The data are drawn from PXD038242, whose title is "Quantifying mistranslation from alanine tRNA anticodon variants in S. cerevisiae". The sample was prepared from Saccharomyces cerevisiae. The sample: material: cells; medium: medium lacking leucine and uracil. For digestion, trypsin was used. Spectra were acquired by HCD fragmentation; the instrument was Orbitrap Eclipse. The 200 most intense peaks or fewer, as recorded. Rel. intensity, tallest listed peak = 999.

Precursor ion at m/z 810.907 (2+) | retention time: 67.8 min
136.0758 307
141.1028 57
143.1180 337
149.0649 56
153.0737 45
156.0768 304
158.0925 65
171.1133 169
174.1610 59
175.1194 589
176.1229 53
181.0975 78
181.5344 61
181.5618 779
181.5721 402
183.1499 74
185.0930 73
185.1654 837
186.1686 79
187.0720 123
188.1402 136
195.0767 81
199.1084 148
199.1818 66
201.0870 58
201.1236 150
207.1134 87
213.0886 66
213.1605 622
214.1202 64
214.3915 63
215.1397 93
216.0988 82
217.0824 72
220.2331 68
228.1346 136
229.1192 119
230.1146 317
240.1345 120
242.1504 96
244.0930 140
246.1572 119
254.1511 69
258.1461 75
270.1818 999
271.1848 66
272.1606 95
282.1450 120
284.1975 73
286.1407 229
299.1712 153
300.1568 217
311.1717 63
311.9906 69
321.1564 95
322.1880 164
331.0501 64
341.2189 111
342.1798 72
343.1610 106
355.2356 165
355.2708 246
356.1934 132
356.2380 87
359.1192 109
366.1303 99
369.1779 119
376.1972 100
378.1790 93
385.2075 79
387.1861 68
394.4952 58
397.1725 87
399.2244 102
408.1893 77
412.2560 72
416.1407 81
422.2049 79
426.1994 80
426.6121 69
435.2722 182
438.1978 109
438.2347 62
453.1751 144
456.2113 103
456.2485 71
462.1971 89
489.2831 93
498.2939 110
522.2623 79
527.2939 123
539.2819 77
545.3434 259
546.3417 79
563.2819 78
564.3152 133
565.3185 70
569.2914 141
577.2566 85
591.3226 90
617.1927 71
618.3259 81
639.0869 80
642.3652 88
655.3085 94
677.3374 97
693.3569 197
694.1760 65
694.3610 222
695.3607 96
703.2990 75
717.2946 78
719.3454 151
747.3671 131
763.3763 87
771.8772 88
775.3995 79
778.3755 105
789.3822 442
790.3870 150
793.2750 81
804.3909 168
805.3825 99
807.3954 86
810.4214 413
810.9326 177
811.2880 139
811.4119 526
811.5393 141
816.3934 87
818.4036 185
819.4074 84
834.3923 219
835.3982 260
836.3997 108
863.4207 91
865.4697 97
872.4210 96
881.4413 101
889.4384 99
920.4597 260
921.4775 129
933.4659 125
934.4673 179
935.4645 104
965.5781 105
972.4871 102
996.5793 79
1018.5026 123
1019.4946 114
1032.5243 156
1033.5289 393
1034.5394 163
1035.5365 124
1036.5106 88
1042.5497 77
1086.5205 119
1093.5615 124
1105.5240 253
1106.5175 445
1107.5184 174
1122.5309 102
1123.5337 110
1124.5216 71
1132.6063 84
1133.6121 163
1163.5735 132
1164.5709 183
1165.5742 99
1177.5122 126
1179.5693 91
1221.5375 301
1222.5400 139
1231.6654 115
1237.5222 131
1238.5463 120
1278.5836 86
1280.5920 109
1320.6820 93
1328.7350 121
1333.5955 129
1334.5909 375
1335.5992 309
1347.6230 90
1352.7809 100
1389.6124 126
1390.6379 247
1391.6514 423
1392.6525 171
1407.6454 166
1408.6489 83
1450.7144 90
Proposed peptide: K[+42.0106]VIDGDLC[+57.0215]ENFLR 95%
PTMs: acetylation on K1 and carbamidomethylation on C8; Chemical formula: C70H113N19O23S; Cleavages seen: 6 of 12; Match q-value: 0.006; From protein: Pre-mRNA-splicing factor RSE1 (RSE1, Q04693); Residues: 1316-1328; Taxon: Saccharomyces cerevisiae; Measured neutral mass: 1619.799 Da; Residues whose order the peaks leave open: G5-N10, F11-L12
Peak identities: 143.1180 [a1], 158.0925 [y1-NH3], 175.1194 [y1], 176.1229 [y1 iso1], 270.1818 [b2], 271.1848 [b2 iso1], 355.2708 [a3], 435.2722 [y3], 498.2939 [b4], 933.4659 [y7-H2O], 1238.5463 [y10], 1450.7144 [y12]